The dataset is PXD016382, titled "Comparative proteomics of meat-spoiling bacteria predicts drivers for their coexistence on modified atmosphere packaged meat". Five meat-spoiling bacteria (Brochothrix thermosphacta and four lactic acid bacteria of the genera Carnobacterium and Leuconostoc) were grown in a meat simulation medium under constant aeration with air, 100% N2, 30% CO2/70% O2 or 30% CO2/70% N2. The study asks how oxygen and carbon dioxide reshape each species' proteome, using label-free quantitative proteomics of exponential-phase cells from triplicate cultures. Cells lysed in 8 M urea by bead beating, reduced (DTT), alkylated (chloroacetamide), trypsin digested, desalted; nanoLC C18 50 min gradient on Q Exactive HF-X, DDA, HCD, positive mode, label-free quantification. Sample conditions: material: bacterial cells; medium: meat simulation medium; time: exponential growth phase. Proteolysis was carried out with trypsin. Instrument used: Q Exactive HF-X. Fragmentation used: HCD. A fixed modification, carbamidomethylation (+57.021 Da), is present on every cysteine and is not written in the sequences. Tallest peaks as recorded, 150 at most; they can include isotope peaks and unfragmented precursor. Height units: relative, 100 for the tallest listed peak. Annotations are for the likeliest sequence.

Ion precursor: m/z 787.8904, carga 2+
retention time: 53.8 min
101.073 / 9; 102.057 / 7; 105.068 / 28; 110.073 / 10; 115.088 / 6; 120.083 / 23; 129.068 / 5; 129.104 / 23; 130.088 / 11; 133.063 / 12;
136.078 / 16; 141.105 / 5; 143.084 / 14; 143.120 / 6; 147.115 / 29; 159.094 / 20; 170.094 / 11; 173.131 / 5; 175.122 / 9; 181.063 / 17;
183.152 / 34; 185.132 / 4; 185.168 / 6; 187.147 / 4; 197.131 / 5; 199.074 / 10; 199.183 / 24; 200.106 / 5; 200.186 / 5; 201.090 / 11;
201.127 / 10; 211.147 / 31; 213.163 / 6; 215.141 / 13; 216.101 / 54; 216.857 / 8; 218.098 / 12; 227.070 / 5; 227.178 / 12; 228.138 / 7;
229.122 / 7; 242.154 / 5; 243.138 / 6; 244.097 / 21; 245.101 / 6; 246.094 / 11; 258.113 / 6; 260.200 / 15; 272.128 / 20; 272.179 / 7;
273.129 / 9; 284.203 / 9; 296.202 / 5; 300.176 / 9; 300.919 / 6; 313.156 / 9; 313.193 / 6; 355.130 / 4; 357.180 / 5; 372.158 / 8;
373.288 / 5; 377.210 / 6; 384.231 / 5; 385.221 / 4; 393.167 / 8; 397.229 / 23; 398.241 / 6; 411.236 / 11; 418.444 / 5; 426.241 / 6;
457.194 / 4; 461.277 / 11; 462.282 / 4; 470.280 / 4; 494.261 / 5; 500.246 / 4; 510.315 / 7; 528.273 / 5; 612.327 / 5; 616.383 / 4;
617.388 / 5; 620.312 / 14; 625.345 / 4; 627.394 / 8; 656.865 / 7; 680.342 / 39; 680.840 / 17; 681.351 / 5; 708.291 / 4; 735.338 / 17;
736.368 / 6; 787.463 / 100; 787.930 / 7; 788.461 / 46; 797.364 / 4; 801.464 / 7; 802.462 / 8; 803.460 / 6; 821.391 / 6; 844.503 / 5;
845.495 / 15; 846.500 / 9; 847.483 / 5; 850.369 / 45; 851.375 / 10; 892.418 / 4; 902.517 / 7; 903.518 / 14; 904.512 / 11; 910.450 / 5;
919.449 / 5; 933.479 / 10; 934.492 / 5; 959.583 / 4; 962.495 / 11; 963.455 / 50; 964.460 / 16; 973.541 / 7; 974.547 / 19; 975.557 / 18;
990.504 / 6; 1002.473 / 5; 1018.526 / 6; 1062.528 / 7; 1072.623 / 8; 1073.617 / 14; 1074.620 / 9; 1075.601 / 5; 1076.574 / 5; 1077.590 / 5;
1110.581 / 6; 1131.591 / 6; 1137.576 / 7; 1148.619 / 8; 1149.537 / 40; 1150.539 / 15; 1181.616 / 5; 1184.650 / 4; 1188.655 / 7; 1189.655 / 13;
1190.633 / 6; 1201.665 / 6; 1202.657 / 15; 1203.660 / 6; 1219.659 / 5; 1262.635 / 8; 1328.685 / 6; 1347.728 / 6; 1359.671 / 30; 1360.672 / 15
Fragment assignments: y1 +K 147.115 | y3 +TE 377.210 | y5 +GW 620.312 | y6 +D 735.338 | y7 +N[Deamidated] 850.369 | y8 +L 963.455 | y9 +W 1149.537 | y11 +PL 1359.671 | y11^2 680.342 | b2 +SQ 216.101 | b3 +P 313.156 | b4 +L 426.241 | b5 +W 612.327 | y1-H2O 129.104 | y1-NH3 130.088 | b2-NH3 199.074 | int(PLW) 397.229 | int(PLWL) 510.315 | int(PLWLN[Deamidated]) 625.345 | imm. Q 101.073 | imm. E 102.057 | imm. W 159.094 | y11^2 iso1 680.840 | y7 iso1 851.375 | y8 iso1 964.460 | y9 iso1 1150.539 | y11 iso1 1360.672
Best match: SQPLWLN[Deamidated]DGWTEK
Match probability: 99%
Runners-up: none in contention
Modified residues: deamidation on N7
Monoisotopic mass: 1573.7413 Da
Cleavages seen: 9 of 12
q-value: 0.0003
Protein match: DUF664 domain-containing protein (RAK27_10970, A0AAW9K374)